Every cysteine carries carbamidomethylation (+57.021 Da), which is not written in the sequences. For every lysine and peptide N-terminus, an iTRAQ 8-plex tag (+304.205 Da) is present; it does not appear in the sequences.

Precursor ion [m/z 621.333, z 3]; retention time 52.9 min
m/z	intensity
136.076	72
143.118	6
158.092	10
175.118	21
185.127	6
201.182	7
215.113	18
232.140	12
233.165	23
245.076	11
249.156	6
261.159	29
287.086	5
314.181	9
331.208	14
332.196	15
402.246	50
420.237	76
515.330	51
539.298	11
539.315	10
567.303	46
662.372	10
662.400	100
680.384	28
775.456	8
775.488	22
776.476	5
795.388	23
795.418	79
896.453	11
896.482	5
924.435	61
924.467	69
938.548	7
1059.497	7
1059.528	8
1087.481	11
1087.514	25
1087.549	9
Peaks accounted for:
175.118,y(1) +R
232.140,y(2) +G
331.208,y(3) +V
402.246,y(4) +A
515.330,y(5) +L
662.400,y(6) +F
775.488,y(7) +I
938.548,y(8) +Y
420.237,b(1) +D
567.303,b(2) +F
680.384,b(3) +L
795.418,b(4) +D
924.467,b(5) +E
1087.514,b(6) +Y
158.092,y(1)-NH3
215.113,y(2)-NH3
314.181,y(3)-NH3
662.372,b(3)-H2O
539.315,a(2)
1059.528,a(6)
185.127,int. LA
233.165,int. FL-CO
245.076,int. DE
261.159,int. FL
332.196,int. FLA
136.076,imm Y
Proposed sequence: DFLDEYIFLAVGR, 99%
Molecular formula: C81[13C]7H132N19[15N]O24
Intensity explained: 82%
Backbone bonds with an ion: 12 of 12
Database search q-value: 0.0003
Order taken from the database: none

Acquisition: The analysed material came from Felis catus. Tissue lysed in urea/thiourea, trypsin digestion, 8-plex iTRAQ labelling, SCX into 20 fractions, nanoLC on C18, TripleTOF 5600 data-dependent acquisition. Experimental condition: time: 7 days post-infection. Proteins were digested with trypsin. Measured on TripleTOF 5600.